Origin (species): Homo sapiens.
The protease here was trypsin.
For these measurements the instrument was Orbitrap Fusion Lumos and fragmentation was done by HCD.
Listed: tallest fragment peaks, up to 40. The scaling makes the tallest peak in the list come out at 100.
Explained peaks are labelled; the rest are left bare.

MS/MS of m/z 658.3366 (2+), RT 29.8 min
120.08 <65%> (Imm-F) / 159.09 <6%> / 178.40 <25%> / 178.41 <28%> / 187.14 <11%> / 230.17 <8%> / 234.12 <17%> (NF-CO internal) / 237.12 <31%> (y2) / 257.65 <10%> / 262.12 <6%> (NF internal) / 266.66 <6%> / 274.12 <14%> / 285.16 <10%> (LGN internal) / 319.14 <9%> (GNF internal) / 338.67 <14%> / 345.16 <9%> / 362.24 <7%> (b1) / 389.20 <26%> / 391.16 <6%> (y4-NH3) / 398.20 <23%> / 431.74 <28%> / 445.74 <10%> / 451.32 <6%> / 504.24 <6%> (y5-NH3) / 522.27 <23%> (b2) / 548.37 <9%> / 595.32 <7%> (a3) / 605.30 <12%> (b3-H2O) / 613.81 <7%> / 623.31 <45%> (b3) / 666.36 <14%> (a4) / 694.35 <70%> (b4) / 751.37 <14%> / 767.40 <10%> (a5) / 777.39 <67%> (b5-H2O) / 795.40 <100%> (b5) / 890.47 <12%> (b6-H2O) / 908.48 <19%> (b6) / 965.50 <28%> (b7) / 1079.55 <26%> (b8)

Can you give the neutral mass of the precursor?
Mass (neutral) 1314.659 Da, computed as (m/z − 1.00728) × 2.

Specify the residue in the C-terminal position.
Alanine (A).

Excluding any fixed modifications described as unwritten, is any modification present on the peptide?
Yes, the peptide is modified: a TMTpro tag on the N-terminus and carbamidomethylation on C2.

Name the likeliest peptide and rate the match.
* (tmtpro)-GC(cam)TATLGNFA (prob. 0.99)

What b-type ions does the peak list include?
b1, b2, b3, b4, b5, b6, b7 and b8.

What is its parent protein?
Small ribosomal subunit protein uS5 (RPS2, P15880), residues 228 to 237.